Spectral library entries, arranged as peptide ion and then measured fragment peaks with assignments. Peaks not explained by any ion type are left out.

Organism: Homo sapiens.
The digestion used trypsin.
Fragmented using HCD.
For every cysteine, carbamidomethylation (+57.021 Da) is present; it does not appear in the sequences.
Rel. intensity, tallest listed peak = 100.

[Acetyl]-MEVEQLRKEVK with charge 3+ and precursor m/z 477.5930
129.10 [3.5] y1-H2O+,
130.09 [1.1] y1-NH3+,
146.06 [25.8] a1+,
147.11 [4.4] y1+,
174.06 [20.3] b1+,
201.12 [9.0] EV-CO internal,
229.12 [1.7] EV internal,
246.18 [5.3] y2+,
303.10 [5.5] b2+,
450.78 [1.8] y7++,
471.59 [1.2] precursor-H2O+++,
506.30 [1.5] y8-H2O++,
506.79 [1.5] y8-NH3++,
515.30 [15.8] y8++,
556.33 [1.6] y9-NH3++,
564.84 [34.2] y9++,
620.35 [18.6] y10-H2O++,
629.36 [100.0] y10++
ID confidence: 99%